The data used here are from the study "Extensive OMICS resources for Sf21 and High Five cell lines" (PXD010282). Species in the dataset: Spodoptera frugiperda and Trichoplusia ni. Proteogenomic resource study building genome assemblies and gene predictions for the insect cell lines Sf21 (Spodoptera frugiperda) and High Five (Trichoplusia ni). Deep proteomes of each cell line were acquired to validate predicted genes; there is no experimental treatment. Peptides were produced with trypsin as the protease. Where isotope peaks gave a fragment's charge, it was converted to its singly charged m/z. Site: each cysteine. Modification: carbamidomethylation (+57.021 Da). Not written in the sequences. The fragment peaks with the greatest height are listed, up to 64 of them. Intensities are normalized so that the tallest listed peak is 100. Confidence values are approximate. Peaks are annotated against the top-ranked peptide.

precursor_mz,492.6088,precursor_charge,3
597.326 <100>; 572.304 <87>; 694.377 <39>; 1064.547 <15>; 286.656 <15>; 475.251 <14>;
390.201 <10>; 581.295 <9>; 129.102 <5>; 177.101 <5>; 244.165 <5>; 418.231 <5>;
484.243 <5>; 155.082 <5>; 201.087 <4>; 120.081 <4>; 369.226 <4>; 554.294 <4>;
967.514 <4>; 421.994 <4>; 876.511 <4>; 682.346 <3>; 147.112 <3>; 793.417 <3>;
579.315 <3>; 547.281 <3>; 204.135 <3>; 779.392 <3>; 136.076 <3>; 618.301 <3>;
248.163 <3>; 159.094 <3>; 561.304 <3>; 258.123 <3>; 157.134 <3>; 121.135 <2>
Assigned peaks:
  147.112 y1
  418.231 y4
  475.251 y5
  572.304 y6
  286.656 y6^2
  484.243 b4
  597.326 b5
  694.377 b6
  129.102 y1-18
  554.294 y6-18
  579.315 b5-18
  155.082 internal PG
Match: KPEELPPIPGPSSK
Conf.: secure
Not ruled out: n/a
Calculated monoisotopic mass: 1474.8031 Da | Precursor error: +1.0 ppm | Intensity explained: 73% | Cleavages seen: 7 of 13 | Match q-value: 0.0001 | Protein match: non-specific serine/threonine protein kinase (LOC113505114, A0A7E5WT24) | Position in protein: 105-118 | Taxon: Trichoplusia ni | Precursor neutral mass: 1474.805 Da | Residues whose order the peaks leave open: K1-E4, P7-I8, P11-S13